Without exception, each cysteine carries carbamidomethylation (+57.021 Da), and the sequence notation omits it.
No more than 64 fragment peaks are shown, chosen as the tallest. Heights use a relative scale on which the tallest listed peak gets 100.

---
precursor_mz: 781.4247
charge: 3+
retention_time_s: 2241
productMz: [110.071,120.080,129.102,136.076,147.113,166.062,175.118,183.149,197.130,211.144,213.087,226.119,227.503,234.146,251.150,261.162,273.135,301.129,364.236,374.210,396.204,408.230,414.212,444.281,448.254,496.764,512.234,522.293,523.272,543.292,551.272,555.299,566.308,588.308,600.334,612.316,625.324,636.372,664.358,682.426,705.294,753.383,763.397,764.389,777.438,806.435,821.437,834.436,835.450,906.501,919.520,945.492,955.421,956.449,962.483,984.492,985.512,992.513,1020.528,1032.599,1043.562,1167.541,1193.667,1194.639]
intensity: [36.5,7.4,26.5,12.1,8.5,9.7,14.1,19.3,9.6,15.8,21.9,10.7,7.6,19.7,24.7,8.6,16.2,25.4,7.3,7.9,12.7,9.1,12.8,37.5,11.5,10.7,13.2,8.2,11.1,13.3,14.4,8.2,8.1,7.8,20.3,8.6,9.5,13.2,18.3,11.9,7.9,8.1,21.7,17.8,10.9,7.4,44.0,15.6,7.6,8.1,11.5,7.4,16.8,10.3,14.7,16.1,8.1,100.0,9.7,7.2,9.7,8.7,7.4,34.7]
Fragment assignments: 147.113 (y(1) +K) | 234.146 (y(2) +S) | 512.234 (y(4) +YD) | 625.324 (y(5) +I) | 821.437 (y(7) +PV) | 984.492 (y(8) +Y) | 1194.639 (y(10) +PL) | 301.129 (b(2) +HY) | 414.212 (b(3) +L) | 551.272 (b(4) +H) | 664.358 (b(5) +I) | 777.438 (b(6) +I) | 1020.528 (b(8) +EN) | 129.102 (y(1)-H2O) | 396.204 (b(3)-H2O) | 566.308 (b(9)-NH3^2+) | 273.135 (a(2)) | 364.236 (internal LHI) | 374.210 (internal PLY) | 110.071 (immonium H) | 136.076 (immonium Y)
ID: HYLHIIENKPLYPVIYDSK (confidence 0.99)
Modifications: none; Precursor mass error: +2.2 ppm; Intensity explained: 37%; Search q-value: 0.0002; Protein: Phenylalanine--tRNA ligase beta subunit (FARSB, A0AAA9SPL5); Protein positions: 209-227; Observed mass: 2341.252 Da

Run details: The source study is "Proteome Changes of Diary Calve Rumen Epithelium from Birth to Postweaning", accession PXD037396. The sample was taken from Bos taurus. Recorded for this sample: strain: Holstein; material: rumen epithelium. Protease for the digest: trypsin. Spectra were acquired by HCD fragmentation; the instrument was Q Exactive HF.